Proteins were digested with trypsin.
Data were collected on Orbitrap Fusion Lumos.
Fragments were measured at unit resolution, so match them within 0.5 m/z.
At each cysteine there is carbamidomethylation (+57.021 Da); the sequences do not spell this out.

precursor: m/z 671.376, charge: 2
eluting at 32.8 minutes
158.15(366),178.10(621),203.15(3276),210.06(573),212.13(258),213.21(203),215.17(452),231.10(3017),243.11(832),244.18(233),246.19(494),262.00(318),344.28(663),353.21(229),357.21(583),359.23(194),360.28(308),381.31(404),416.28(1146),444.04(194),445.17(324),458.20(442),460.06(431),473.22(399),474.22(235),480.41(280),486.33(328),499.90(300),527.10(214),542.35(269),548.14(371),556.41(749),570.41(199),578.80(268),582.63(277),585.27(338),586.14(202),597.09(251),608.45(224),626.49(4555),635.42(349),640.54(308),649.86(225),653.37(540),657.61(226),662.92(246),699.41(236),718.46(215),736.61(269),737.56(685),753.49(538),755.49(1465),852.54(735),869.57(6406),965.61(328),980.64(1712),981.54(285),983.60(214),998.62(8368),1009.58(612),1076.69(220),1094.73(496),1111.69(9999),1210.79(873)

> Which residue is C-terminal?
K, that is, lysine.

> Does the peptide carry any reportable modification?
Negative.

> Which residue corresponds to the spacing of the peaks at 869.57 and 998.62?
It works out to 129.05, which fits glutamate (E) (residue mass 129.04).

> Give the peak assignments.
y2 = 246.19; y3 = 359.23; y4 = 416.28; y6 = 626.49; y7 = 755.49; y8 = 869.57; y9 = 998.62; y9 2+ = 499.90; y10 = 1111.69; y10 2+ = 556.41; y11 = 1210.79; b2 = 231.10; b3 = 344.28; b4 = 473.22; b9 = 983.60; y6-H2O = 608.45; y7-H2O = 737.56; y8-NH3 = 852.54; y9-H2O = 980.64; y10-NH3 = 1094.73; b5-NH3 = 570.41; b6-NH3 = 699.41; b9-H2O = 965.61; a2 = 203.15

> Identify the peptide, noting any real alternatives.
MVIENEPIGIVK
Match confidence: 99%
Not ruled out: none

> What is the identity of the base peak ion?
Ion y10 is the peak at m/z 1111.69: the last 10 residues (IENEPIGIVK), charge 1+.